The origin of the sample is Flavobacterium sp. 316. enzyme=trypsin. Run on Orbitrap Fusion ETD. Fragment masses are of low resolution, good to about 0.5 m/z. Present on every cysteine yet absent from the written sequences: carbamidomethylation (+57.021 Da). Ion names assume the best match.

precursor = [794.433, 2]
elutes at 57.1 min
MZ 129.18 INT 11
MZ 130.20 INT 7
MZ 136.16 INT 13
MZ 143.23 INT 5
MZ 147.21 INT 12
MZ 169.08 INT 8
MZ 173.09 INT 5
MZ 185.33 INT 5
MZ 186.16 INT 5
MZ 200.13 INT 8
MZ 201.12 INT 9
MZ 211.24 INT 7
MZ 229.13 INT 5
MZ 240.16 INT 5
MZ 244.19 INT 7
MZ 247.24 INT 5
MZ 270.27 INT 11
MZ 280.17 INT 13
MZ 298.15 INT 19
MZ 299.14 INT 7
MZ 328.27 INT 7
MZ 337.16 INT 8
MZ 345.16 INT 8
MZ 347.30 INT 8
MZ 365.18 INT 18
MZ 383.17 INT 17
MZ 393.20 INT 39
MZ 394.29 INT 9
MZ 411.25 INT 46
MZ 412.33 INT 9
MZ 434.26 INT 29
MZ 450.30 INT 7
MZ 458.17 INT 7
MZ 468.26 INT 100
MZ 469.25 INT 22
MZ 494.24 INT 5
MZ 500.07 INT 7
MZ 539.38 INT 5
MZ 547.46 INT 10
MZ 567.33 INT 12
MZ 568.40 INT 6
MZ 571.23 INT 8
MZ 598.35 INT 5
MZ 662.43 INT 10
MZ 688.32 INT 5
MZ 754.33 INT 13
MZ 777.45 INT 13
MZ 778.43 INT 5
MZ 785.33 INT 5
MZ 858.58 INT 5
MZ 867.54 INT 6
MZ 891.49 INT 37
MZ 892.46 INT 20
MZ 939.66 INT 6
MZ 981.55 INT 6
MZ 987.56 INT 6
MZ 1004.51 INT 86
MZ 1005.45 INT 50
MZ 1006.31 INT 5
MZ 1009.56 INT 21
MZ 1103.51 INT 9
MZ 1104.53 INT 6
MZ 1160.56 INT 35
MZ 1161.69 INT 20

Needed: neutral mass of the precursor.
Evaluating 2 × (m/z − 1.00728) gives 1586.851 Da.

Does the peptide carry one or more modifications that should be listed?
No, there is none to report.

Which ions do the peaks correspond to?
y(1) +K at 147.21 | y(3) +SL at 347.30 | y(4) +S at 434.26 | y(5) +I at 547.46 | y(6) +D at 662.43 | y(7) +D at 777.45 | y(8) +N at 891.49 | y(9) +L at 1004.51 | y(10) +V at 1103.51 | y(11) +G at 1160.56 | y(1)-H2O at 129.18 | y(9)-NH3 at 987.56 | b(2)-NH3 at 211.24 | b(3)-NH3 at 298.15 | b(4)-NH3 at 411.25 | b(5)-NH3 at 468.26 | b(6)-NH3 at 567.33 | a(2) at 200.13 | b(4)-NH3 isotope at 412.33 | b(5)-NH3 isotope at 469.25 | b(6)-NH3 isotope at 568.40 | y(7) isotope at 778.43 | y(8) isotope at 892.46 | y(9) isotope at 1005.45 | y(10) isotope at 1104.53 | y(11) isotope at 1161.69

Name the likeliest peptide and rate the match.
LNSLGVLNDDISSLK (almost certain)

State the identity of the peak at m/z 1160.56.
The signal at m/z 1160.56 is annotated y(11): the last 11 residues (GVLNDDISSLK), charge 1+.